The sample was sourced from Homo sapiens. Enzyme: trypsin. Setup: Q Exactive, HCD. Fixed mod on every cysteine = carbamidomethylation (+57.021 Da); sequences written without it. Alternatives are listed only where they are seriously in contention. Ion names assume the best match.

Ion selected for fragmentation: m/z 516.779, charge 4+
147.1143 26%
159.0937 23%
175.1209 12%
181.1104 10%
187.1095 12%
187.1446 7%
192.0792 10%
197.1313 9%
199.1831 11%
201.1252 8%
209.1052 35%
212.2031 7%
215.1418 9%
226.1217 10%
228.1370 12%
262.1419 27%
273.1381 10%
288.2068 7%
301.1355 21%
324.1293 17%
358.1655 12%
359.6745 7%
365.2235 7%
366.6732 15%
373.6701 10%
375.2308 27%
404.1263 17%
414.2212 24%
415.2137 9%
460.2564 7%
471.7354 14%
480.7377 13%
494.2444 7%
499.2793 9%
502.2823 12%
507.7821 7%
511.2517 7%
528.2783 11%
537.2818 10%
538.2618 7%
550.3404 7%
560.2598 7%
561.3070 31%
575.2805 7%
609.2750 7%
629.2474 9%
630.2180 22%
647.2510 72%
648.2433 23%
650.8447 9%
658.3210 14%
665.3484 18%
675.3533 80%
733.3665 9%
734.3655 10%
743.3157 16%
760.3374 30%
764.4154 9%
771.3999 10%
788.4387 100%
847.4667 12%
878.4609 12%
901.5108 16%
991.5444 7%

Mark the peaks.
{"147.1143": "y_1", "365.2235": "y_3", "502.2823": "y_4", "665.3484": "y_5", "764.4154": "y_6", "878.4609": "y_7", "991.5444": "y_8", "209.1052": "b_2", "494.2444": "b_5", "609.2750": "b_6", "373.6701": "b_7(2+)", "480.7377": "b_9(2+)", "537.2818": "b_10(2+)", "650.8447": "b_12(2+)", "471.7354": "b_9-H2O(2+)", "528.2783": "b_10-H2O(2+)", "181.1104": "a_2"}

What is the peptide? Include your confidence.
- AHIDGDHLTLLNVYHAFK, probability 99%

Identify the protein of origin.
ATP-dependent RNA helicase DHX15 (DHX15, O43143), residues 618 to 635.

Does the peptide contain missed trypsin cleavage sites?
None.

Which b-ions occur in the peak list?
b2, b5, b6, b7, b9, b10 and b12.